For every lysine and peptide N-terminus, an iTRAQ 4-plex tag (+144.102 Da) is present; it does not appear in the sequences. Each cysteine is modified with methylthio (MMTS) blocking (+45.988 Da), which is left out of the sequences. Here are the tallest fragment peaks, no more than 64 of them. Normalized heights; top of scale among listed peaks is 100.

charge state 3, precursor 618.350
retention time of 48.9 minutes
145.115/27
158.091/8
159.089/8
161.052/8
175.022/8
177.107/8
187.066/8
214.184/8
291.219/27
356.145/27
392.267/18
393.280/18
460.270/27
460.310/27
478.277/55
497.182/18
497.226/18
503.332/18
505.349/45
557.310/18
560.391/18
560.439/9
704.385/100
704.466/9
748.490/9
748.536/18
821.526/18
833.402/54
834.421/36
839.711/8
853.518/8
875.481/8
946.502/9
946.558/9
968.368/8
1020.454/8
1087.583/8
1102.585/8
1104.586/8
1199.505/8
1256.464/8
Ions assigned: 291.219 = y1, 356.145 = internal PEE, 392.267 = y2, 460.270 = b3-H2O, 478.277 = b3, 505.349 = y3, 557.310 = b4-H2O, 704.385 = b5, 833.402 = b6, 946.502 = b7, 1104.586 = b9
Possible sequences:
* VFSPEEISAMILTK	99%
Modified residues: only the fixed ones; Calculated monoisotopic mass: 1852.0260 Da; Share of listed intensity explained: 51%; Cleavages seen: 8 of 13

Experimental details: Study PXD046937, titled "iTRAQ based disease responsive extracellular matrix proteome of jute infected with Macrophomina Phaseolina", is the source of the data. The sample material stems from Corchorus olitorius. ECM proteins extracted with CaCl2 buffer from seedlings, acetone washed, trypsin digested, iTRAQ 4-plex labelled, pooled, SCX fractionated into 8 fractions, nanoLC-MS/MS on TripleTOF 6600 in IDA mode. Experimental condition: run type: fraction series; material: seedling extracellular matrix; extract: CaCl2-extracted cell wall proteins; itraq mix: uninfected control (114), Macrophomina phaseolina infected 24 h (115), 48 h (116), 96 h (117); fraction: SCX fraction 1. For digestion, trypsin was used. Spectra were acquired on TripleTOF 6600.